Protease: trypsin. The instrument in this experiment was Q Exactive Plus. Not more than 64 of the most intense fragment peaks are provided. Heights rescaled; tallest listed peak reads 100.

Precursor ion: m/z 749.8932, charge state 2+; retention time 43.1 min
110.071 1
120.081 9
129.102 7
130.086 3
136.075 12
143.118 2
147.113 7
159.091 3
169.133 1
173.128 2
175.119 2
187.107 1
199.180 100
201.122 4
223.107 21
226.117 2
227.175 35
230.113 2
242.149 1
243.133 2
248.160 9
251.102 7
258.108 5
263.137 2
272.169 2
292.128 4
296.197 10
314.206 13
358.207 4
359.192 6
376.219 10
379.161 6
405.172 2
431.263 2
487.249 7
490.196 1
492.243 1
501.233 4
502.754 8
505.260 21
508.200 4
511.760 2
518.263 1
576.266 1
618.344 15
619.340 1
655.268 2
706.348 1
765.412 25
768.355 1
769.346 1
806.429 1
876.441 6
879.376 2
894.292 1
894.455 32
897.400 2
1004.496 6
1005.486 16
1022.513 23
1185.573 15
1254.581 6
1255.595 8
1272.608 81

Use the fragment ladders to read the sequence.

Converting the precursor at m/z 749.8932 (2+) to neutral mass gives 1497.772 Da.

Here is the y series, read from the C-terminus and starting from water plus a proton (19.018):
y1 147.113: +128.095 = K
y2 248.160: +101.047 = T
y3 376.219: +128.059 = Q
y4 505.260: +129.041 = E
y5 618.344: +113.084 = L/I
y6 765.412: +147.068 = F
y7 894.455: +129.043 = E
y8 1022.513: +128.058 = Q
y9 1185.573: +163.060 = Y
y10 1272.608: +87.035 = S
From the end of the y ladder to the whole peptide (MH+): 226.17 = a mass that would fit L/I + L/I

b-ion series, N-terminus onward, starting at 1.007 (a proton):
b2 227.175: +226.168 = a mass that would fit L/I + L/I
b3 314.206: +87.031 = S

Result: {226.168}SYQEFLEQTK, incomplete where a mass is shown. L stands for leucine or isoleucine, which have the same mass.

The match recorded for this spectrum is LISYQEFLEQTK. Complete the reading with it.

226.168 = LI (calculated 226.168)
Peptide mass: 1497.772 Da (calculated).

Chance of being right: 99%
Annotated peaks: imm(F) at 120.081; y1-H2O+ at 129.102; y1-NH3+ at 130.086; imm(Y) at 136.075; y1+ at 147.113; int(IS-CO) at 173.128; a2+ at 199.180; int(IS) at 201.122; int(SY-CO) at 223.107; b2+ at 227.175; int(QT) at 230.113; int(LE) at 243.133; y2+ at 248.160; int(SY) at 251.102; int(QE) at 258.108; int(YQ) at 292.128; b3-H2O+ at 296.197; b3+ at 314.206; y3-H2O+ at 358.207; y3-NH3+ at 359.192; y3+ at 376.219; int(SYQ) at 379.161; y4-H2O+ at 487.249; int(ISYQ) at 492.243; y8-H2O++ at 502.754; y4+ at 505.260; int(SYQE) at 508.200; y8++ at 511.760; int(QEFL) at 518.263; y5+ at 618.344; y6+ at 765.412; y7-H2O+ at 876.441; y7+ at 894.455; y8-H2O+ at 1004.496; y8-NH3+ at 1005.486; y8+ at 1022.513; y9+ at 1185.573; y10+ at 1272.608